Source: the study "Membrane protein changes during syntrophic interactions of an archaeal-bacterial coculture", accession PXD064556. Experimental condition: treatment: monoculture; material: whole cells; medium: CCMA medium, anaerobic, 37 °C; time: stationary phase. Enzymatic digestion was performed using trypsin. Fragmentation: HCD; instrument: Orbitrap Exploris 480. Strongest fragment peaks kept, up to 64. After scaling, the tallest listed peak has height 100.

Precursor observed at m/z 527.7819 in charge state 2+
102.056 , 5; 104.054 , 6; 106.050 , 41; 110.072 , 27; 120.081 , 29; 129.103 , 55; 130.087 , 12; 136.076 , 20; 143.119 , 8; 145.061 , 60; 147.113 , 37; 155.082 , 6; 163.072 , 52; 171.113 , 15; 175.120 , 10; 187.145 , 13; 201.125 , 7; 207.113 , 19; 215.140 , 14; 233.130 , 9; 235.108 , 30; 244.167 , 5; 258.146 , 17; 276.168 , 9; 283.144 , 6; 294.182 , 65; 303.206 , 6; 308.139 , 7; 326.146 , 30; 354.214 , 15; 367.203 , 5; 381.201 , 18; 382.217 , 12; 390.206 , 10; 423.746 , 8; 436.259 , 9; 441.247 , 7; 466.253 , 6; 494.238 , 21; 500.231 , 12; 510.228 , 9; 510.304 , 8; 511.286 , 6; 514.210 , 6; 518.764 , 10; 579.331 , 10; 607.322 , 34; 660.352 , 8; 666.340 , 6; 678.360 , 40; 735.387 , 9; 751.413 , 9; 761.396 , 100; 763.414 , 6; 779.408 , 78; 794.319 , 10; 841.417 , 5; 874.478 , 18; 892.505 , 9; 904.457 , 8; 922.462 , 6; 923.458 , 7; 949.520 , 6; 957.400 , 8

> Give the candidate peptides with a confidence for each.
1. TSHPAIATLGS (99%)

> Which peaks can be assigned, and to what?
106.050: y1; 110.072: imm(H); 143.119: internal-LG-CO; 145.061: y2-H2O; 163.072: y2; 171.113: internal-LG; 187.145: internal-TL-CO; 215.140: internal-TL; 258.146: y3-H2O; 308.139: b3-H2O; 326.146: b3; 381.201: b8-H2O++; 390.206: b8++; 466.253: b10-H2O++; 494.238: b5; 579.331: a6; 607.322: b6; 660.352: b7-H2O; 678.360: b7; 751.413: a8; 761.396: b8-H2O; 779.408: b8; 874.478: b9-H2O; 949.520: b10

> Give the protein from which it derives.
Methenyltetrahydromethanopterin cyclohydrolase (mch, Q6LY02, Methanococcus maripaludis), residues 84 to 94.